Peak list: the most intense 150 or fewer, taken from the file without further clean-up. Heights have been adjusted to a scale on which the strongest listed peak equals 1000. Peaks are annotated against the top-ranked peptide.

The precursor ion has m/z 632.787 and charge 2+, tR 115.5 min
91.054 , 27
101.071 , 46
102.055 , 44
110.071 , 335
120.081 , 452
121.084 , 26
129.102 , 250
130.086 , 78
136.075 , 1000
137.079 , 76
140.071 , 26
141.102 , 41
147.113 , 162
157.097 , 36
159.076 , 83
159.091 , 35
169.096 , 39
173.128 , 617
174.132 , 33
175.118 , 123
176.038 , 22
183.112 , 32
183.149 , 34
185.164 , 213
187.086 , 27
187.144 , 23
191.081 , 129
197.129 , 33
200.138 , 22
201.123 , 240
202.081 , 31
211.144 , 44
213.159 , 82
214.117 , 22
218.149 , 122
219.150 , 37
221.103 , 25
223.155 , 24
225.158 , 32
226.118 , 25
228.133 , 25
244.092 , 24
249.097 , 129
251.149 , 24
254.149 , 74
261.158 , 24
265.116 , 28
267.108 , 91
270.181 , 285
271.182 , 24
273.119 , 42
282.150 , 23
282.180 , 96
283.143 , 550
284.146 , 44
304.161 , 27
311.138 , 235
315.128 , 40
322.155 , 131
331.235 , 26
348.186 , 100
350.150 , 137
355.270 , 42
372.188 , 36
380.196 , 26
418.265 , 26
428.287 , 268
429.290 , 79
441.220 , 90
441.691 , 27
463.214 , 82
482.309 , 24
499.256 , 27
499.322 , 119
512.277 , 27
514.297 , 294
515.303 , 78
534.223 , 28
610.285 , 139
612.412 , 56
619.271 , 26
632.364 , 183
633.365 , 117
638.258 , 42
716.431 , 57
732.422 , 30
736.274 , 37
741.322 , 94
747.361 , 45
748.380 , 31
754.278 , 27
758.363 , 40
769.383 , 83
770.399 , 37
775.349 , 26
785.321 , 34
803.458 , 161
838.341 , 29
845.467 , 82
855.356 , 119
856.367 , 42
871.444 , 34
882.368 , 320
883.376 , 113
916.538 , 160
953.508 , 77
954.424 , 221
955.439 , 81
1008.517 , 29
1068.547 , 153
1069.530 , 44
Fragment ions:
147.113 y1
261.158 y2
348.186 y3
463.214 y4
610.285 y5
741.322 y6
855.356 y7
954.424 y8
311.138 b2
129.102 y1-H2O
130.086 y1-NH3
838.341 y7-NH3
638.258 b5-NH3
785.321 b6-NH3
283.143 a2
120.081 imm F
136.075 imm Y
121.084 imm F iso1
137.079 imm Y iso1
284.146 a2 iso1
Best candidate: YFVNMFDSNK [secure, 99%]
Elemental formula: C58H81N13O17S
Share of listed intensity explained: 34%
Bond coverage: 8 of 9
Protein: Uncharacterized protein YOL098C (YOL098C, Q12496)
Protein positions: 982-991
Protein's organism: Saccharomyces cerevisiae
Precursor neutral mass: 1263.559 Da
Looks chimeric with: LKEDDSSLYEASLNALK, 3+, precursor 632.66. Ions: y3 331.235, y7 716.431, b7 775.349, y8 845.467

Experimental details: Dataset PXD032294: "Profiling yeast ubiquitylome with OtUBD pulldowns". Source organism: Saccharomyces cerevisiae. Recorded for this sample: material: whole cell lysate, affinity pulldown eluate; medium: YPD; time: mid-exponential phase. Proteolytic enzyme: trypsin. Analysis was carried out on Q Exactive.